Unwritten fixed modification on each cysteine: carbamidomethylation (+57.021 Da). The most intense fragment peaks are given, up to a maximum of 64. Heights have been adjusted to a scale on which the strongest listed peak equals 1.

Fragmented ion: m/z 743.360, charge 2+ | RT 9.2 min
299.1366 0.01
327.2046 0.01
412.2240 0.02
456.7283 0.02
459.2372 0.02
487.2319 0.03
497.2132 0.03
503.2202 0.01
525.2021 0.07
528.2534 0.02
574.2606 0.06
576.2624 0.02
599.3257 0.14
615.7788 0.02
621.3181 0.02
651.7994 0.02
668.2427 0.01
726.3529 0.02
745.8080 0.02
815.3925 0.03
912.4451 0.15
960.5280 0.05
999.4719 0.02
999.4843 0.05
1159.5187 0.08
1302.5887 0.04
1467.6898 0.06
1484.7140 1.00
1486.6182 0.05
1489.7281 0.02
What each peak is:
| m/z | ion |
|---|---|
| 599.33 | y5 |
| 815.39 | y7 +SE |
| 912.45 | y8 +P |
| 456.73 | y8²⁺ |
| 999.48 | y9 +S |
| 1159.52 | y10 +C |
| 615.78 | y11²⁺ +A |
| 327.20 | b4 |
| 487.23 | b5 +C |
| 574.26 | b6 +S |
| 459.24 | a5 |
Putative IDs:
  ALAACSPSEPQQAR, probability 0.90
PTMs: only the fixed ones
Monoisotopic mass: 1484.7042 Da
Protein match: Glycosyltransferase (Amuc_0944, B2UQP1)
Organism: Akkermansia muciniphila
Neutral mass: 1484.705 Da

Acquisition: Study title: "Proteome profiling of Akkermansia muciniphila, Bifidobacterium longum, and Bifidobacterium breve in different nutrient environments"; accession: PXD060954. Origin (species): Akkermansia muciniphila ATCC BAA-835. Experimental condition: strain: ATCC BAA-835; treatment: monoculture; medium: BHI base medium; material: cell pellet; time: 24 h. Protein digestion was performed with trypsin. Instrument: timsTOF Pro.